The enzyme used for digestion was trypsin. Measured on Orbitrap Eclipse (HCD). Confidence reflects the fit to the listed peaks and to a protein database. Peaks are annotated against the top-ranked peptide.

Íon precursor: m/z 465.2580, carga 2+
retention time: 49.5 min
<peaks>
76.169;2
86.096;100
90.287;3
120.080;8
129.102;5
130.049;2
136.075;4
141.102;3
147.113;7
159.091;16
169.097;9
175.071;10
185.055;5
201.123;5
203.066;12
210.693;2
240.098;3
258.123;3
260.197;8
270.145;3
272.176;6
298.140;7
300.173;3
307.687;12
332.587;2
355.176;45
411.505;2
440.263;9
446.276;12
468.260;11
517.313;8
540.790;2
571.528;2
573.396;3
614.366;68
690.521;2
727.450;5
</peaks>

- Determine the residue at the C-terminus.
  Residue: lysine (K).

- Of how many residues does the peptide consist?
  8 residues.

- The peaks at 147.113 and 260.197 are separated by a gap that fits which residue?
  Difference 113.084, in line with leucine or isoleucine (L/I) (residue mass 113.084).

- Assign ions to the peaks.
  Imm-L/I 86.096
y5 614.366
int PAW 355.176
Imm-W 159.091
b2 203.066
y3 446.276
y5^2 307.687
int IPAW 468.260
a2 175.071
int PA 169.097
y4 517.313
y2 260.197
y1 147.113
b3-H2O 298.140
int WI-CO 272.176
y6 727.450
b2-H2O 185.055
int SI 201.123
y1-H2O 129.102
int AW 258.123
int WI 300.173
int PA-CO 141.102

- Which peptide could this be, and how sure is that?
  DSIPAWIK
Match confidence: high, 99%

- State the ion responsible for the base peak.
  That peak, m/z 86.096, is Imm-L/I: the immonium ion of leucine or isoleucine.

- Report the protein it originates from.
  1,4-alpha-glucan-branching enzyme 2-2, chloroplastic/amyloplastic (SBE2.2, Q9LZS3), residues 247 to 254 (shared; other genes: 6).